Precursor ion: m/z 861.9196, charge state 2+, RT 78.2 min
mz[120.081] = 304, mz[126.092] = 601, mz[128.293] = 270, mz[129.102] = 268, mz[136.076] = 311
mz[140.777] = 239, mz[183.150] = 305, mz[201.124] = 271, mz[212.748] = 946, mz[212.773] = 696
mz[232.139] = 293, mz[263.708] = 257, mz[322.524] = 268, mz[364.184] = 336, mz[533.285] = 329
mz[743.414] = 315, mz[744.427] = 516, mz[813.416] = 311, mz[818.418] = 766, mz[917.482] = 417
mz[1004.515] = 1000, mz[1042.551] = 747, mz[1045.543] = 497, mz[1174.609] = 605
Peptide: IGSC[Carbamidomethyl]MK[Acetyl]SVGEVMGIGR
Chance of being right: 0.90
Calculated monoisotopic mass: 1721.8263 Da | Mass error: -0.9 ppm | Protein's organism: Mus musculus | Precursor neutral mass: 1721.825 Da
Peak labels: immonium K(ac)-NH3 at 126.092, y2 at 232.139, y5 at 533.285, y8 at 818.418, y9 at 917.482, y10 at 1004.515, y11 at 1174.609

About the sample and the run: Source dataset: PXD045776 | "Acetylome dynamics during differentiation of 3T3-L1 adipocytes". Species sampled: Mus musculus. Urea lysis, reduction, alkylation, trypsin digestion; acetyl-lysine peptide immunoaffinity enrichment (PTMScan kit); label-free nano-LC (C18, 170 min gradient) on Q Exactive HF, positive mode, data-dependent top 10 acquisition. Experimental condition: strain: 3T3-L1; material: differentiating adipocyte cells; extract: acetyl-lysine peptide immunoaffinity enrichment. For digestion, trypsin was used. MS used: Q Exactive HF.